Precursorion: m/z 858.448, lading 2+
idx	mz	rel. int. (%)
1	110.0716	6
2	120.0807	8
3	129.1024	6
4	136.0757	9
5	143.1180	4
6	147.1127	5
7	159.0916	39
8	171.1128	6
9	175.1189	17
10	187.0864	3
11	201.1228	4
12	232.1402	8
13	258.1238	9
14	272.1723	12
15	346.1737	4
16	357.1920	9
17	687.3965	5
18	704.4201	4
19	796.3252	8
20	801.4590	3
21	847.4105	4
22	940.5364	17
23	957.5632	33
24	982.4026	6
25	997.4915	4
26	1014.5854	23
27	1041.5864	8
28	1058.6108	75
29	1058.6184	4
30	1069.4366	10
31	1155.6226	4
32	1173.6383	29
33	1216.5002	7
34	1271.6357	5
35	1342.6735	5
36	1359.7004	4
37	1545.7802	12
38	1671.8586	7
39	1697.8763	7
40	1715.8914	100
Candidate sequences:
* VAWADDTPGVLYRPR: 99%
Mods: none
Calculated monoisotopic mass: 1714.8791 Da
Explained intensity: 76%
Backbone bonds with an ion: 8 of 14
Precursor neutral mass: 1714.881 Da
What each peak is: 136.0757 immonium Y, 143.1180 a2, 159.0916 immonium W, 171.1128 b2, 175.1189 y1, 258.1238 int(AW), 272.1723 y2, 357.1920 b3, 687.3965 y5-NH3, 704.4201 y5, 940.5364 y8-NH3, 957.5632 y8, 1041.5864 y9-NH3, 1058.6108 y9, 1155.6226 y10-H2O, 1173.6383 y10, 1271.6357 y11-NH3, 1342.6735 y12-NH3, 1359.7004 y12, 1545.7802 y13, 1715.8914 parent

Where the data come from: The study's record names Spodoptera frugiperda and Trichoplusia ni. Sample conditions: strain: Sf21; material: cells; extract: tryptic peptides, high pH reversed-phase prefractionated; method: MaxQuant Andromeda peak list, HCD FTMS. Proteolytic enzyme: trypsin. The peak lists were processed by MaxQuant, which moves fragments of known charge to their 1+ m/z.